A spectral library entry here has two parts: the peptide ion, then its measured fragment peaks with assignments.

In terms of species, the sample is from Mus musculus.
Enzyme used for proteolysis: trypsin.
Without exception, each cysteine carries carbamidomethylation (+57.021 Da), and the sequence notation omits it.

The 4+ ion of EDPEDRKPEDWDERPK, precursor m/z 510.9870
102.055	1705 a1
120.081	1619
129.102	2588 y1-H2O
130.065	2418
136.076	2566
159.092	2299 imm W
173.128	3977
175.119	1903
181.060	2590
199.071	2754
199.106	1442 int PE-CO
201.123	2157
227.065	2566 b2-H2O
227.101	1555 int PE
256.153	4631 y4-H2O++
265.158	4619 y4++
342.128	1753 b3
362.210	5112
449.969	4600 y14++++
450.220	1361 y14++++ M+1
484.227	2494 b8++
485.918	2173 y11+++
488.282	2168
496.785	1869
506.485	3022 precursor-H2O++++
506.733	1339 precursor-NH3++++
524.257	1527 y12+++
529.311	3540 y4
556.924	1505
592.246	1699
599.622	10000 y14+++
617.327	2178
626.333	1542
632.276	1656 b15+++
634.781	2852
644.336	2181 y5
707.275	2771
747.810	2362 b12-H2O++
820.358	2805
830.419	1653 y6
Estimated confidence: confident

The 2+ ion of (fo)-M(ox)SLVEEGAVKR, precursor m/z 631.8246
102.055	1547 imm E
129.102	3374
136.076	847
147.113	1467
155.154	836
159.076	2175
173.128	1419 int SL-CO
175.119	6765 y1
176.038	1320 b1
183.149	1603
201.123	1350 int SL
211.144	1475
235.074	840 a2
245.057	2306 b2-H2O
263.069	5099 b2
288.202	831
312.156	1331 b3-CH4SO
330.148	2071
348.159	1812 a3
358.142	3406 b3-H2O
376.154	4382 b3
444.252	1192 y8++
475.222	1136 b4
503.238	814
530.341	3520 y5
590.819	1056
599.824	3308 precursor-CH4SO++
614.359	1474
622.819	1185 precursor-H2O++
647.815	906
659.384	3805 y6
705.335	1044
744.850	845
753.858	2211
770.418	983 y7-H2O
788.426	10000 y7
887.493	7697 y8
989.540	1048
1000.575	1080 y9
1033.458	1018
Estimated confidence: fairly confident

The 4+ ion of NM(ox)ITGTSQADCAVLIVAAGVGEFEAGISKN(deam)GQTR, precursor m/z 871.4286
120.081	2091 imm F
129.102	1260
147.113	1851
227.175	1229 int LI
262.086	3418 b2
343.234	6997
375.170	2515 b3
461.247	6050 y4
476.216	2025 b4
552.734	1511
576.273	4988 y5
588.252	5020
633.758	3281
634.277	2418
654.831	1311 y12++
683.291	5293
719.346	1234 y13++
739.832	3027
747.862	4875 y14++
791.407	3296 y7
796.371	1652
797.394	2800 y15++
813.479	2126
825.907	10000 y16++
861.427	6973 y17++
896.943	7700 y18++
946.479	7847 y19++
961.509	2661 y9
999.506	2046
1003.020	4116 y20++
1032.544	2700 y10
1059.564	3115 y21++
1086.549	1190
1130.551	4541
1161.590	1384 y11
1266.502	2847 b12
1308.651	1427 y12
1365.580	1606 b13
1478.659	1301 b14
1494.723	1924 y14
Estimated confidence: confident